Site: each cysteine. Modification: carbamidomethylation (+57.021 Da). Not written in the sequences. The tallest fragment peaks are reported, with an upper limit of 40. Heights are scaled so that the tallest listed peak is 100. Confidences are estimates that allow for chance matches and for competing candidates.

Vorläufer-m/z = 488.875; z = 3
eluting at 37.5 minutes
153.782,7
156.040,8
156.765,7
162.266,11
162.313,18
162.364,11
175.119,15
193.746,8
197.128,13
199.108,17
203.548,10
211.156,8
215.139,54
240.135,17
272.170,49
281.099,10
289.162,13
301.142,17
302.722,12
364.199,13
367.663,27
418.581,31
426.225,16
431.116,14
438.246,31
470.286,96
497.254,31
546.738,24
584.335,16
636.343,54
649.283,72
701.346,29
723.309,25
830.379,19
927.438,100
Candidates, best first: {"[Gln->pyro-Glu]-QKS[Phospho]MPEGFAHNR": "99%"}
Modified residues: cyclisation to pyroglutamate on the N-terminus and phosphorylation on S3
Molecular formula: C59H90N19O21PS
Theoretical neutral mass: 1463.6017 Da
Cleavages seen: 8 of 11
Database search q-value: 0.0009
Measured neutral mass: 1463.603 Da
Assigned peaks: 927.438: y8+, 497.254: y4+, 701.346: y6+, 723.309: b7-H3PO4+, 830.379: y7+, 240.135: b2+, 426.225: y3+, 175.119: y1+, 289.162: y2+

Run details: The analysed material came from Carassius carassius. Experimental condition: material: brain; extract: phosphopeptides (TiO2 enrichment). Digested with trypsin. Instrument: Q Exactive.